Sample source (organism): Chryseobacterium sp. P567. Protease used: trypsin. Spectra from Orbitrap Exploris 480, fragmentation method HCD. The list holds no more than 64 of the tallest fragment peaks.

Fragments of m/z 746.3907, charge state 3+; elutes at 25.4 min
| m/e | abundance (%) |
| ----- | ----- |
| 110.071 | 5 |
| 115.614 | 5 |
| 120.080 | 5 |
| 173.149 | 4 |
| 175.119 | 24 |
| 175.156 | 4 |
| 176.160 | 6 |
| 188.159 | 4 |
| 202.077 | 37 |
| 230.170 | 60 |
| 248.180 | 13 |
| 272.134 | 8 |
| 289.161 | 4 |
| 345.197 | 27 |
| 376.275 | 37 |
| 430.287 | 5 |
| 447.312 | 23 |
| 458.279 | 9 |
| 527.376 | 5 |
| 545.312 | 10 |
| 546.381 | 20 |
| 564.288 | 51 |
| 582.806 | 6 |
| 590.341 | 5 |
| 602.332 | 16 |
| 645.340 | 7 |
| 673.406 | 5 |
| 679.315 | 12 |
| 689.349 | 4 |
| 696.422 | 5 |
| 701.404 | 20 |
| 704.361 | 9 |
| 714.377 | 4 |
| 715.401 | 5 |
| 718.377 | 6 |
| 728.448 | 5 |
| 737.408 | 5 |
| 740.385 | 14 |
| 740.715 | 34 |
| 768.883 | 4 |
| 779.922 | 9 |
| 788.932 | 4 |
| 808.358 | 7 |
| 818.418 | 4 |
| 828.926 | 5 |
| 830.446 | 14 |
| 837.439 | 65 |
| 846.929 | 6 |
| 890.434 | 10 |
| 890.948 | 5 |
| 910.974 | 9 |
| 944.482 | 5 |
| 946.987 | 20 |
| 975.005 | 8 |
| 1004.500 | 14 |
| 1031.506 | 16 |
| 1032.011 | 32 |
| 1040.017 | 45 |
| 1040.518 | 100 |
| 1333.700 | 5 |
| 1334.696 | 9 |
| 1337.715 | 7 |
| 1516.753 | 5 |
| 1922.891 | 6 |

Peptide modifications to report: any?
Yes, it has a TMT 6/10/11-plex tag on the N-terminus and a TMT 6/10/11-plex tag on K9.

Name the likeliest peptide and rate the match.
  [TMT6plex]-DLSGVENQK[TMT6plex]EDFQNR, 0.99

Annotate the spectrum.
120.080 is Imm-F, 175.119 is y1, 230.170 is whole tag, 272.134 is y2-NH3, 289.161 is y2, 345.197 is b1, 430.287 is a2, 458.279 is b2, 545.312 is b3, 564.288 is y4, 602.332 is b4, 673.406 is a5, 679.315 is y5, 701.404 is b5, 704.361 is y9²⁺, 715.401 is b9²⁺, 740.385 is precursor-H2O³⁺, 740.715 is precursor-NH3³⁺, 768.883 is y10²⁺, 779.922 is b10²⁺, 808.358 is y6, 818.418 is y11²⁺, 828.926 is b11-NH3²⁺, 830.446 is b6, 837.439 is b11²⁺, 846.929 is y12²⁺, 890.434 is y13²⁺, 910.974 is b12²⁺, 944.482 is b7, 946.987 is y14²⁺, 975.005 is b13²⁺